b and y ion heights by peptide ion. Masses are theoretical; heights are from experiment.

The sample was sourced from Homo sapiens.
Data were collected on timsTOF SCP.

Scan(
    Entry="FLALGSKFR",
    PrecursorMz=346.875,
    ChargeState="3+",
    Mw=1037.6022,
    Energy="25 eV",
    peakList=[(297.672,525,"y5(2+)"),(322.187,338,"y2"),(389.732,288,"y7(2+)"),(450.282,201,"y3"),(537.314,410,"y4"),(594.336,1000,"y5"),(707.420,295,"y6"),(778.457,281,"y7")]
)

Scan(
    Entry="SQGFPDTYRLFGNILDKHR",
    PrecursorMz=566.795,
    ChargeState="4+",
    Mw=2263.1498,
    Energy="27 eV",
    peakList=[(273.119,855,"b3"),(312.178,699,"y2"),(334.696,904,"y5(2+)"),(440.273,1000,"y3"),(550.304,398,"y9(2+)"),(555.300,916,"y4"),(668.384,855,"y5"),(781.468,904,"y6"),(874.466,771,"y14(2+)"),(895.511,265,"y7"),(922.992,578,"y15(2+)")]
)

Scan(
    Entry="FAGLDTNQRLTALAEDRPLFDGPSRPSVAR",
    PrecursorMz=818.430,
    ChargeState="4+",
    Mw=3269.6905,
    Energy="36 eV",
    peakList=[(246.156,611,"y2"),(389.218,83,"b4"),(432.257,519,"y4"),(435.251,963,"y8(2+)"),(463.762,1000,"y9(2+)"),(529.309,528,"y5"),(558.793,389,"b10(2+)"),(594.810,407,"y11(2+)"),(651.352,509,"y12(2+)"),(699.878,519,"y13(2+)"),(719.336,731,"b7"),(736.896,787,"b14(2+)"),(835.442,574,"y15(2+)"),(936.982,306,"b17(2+)"),(1441.747,83,"y26(2+)")]
)

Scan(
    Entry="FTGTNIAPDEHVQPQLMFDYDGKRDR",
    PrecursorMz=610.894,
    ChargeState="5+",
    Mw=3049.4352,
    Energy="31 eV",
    peakList=[(316.185,800,"y5(2+)"),(407.193,790,"b4"),(455.230,1000,"y7(2+)"),(521.235,360,"b5"),(586.278,590,"y9(2+)"),(592.273,200,"b11(2+)"),(631.363,430,"y5"),(634.320,470,"b6"),(651.798,790,"y10(2+)"),(705.357,610,"b7"),(708.340,690,"y11(2+)"),(820.896,480,"y13(2+)"),(1002.989,630,"y16(2+)"),(1046.479,610,"b10")]
)

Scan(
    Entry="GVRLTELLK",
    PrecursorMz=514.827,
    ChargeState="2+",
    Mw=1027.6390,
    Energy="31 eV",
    peakList=[(260.197,864,"y2"),(426.282,1000,"b4"),(527.330,678,"b5"),(656.373,407,"b6"),(716.455,559,"y6"),(769.457,746,"b7"),(872.556,932,"y7"),(882.541,1000,"b8")]
)

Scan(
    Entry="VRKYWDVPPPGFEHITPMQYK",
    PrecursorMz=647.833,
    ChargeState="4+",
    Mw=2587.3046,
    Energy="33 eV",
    peakList=[(256.177,274,"b2"),(310.176,286,"y2"),(333.668,548,"y5(2+)"),(367.211,256,"b5(2+)"),(384.191,250,"y6(2+)"),(424.724,702,"b6(2+)"),(438.235,363,"y3"),(440.733,345,"y7(2+)"),(474.259,571,"b7(2+)"),(509.263,298,"y8(2+)"),(522.785,452,"b8(2+)"),(547.335,583,"b4"),(569.275,250,"y4"),(571.311,387,"b9(2+)"),(647.318,322,"y10(2+)"),(648.348,613,"b11(2+)"),(666.328,423,"y5"),(724.356,345,"y12(2+)"),(733.414,143,"b5"),(767.376,268,"y6"),(772.882,714,"y13(2+)"),(821.408,607,"y14(2+)"),(848.441,1000,"b6"),(870.943,488,"y15(2+)"),(880.460,303,"y7"),(947.510,250,"b7"),(1017.519,333,"y8"),(1295.690,113,"b11"),(1350.651,107,"y11")]
)

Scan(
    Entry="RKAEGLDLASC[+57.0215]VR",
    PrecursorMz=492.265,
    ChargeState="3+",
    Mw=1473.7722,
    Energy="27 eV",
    peakList=[(271.656,264,"b5(2+)"),(274.187,197,"y2"),(285.203,220,"b2"),(328.198,284,"b6(2+)"),(353.189,168,"y6(2+)"),(385.711,441,"b7(2+)"),(434.218,406,"y3"),(442.253,275,"b8(2+)"),(485.283,226,"b4"),(521.250,516,"y4"),(542.305,516,"b5"),(592.287,1000,"y5"),(601.303,200,"b11(2+)"),(650.838,162,"b12(2+)"),(655.389,32,"b6"),(705.371,229,"y6"),(770.416,319,"b7"),(820.398,241,"y7"),(883.500,197,"b8"),(933.482,26,"y8")]
)

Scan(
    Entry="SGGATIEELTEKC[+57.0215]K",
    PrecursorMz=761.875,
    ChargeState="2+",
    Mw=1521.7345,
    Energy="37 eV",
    peakList=[(202.082,543,"b3"),(307.143,696,"y2"),(374.167,1000,"b5"),(435.238,641,"y3"),(487.251,967,"b6"),(564.281,652,"y4"),(616.294,750,"b7"),(665.329,772,"y5"),(745.336,315,"b8"),(778.413,543,"y6"),(858.420,217,"b9"),(907.455,728,"y7"),(1036.498,674,"y8"),(1378.688,217,"y12")]
)

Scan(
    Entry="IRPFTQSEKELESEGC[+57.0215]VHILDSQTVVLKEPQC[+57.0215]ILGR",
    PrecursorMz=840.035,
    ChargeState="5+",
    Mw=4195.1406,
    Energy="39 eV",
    peakList=[(270.192,583,"b2"),(345.224,454,"y3"),(372.214,602,"b6(2+)"),(422.229,1000,"y7(2+)"),(458.309,454,"y4"),(550.798,537,"y9(2+)"),(608.820,750,"b10(2+)"),(618.339,481,"y5"),(665.362,426,"b11(2+)"),(729.883,444,"b12(2+)"),(756.932,435,"y13(2+)"),(830.452,306,"b7"),(843.451,972,"y7"),(921.991,370,"y16(2+)"),(959.495,213,"b8"),(972.493,676,"y8")]
)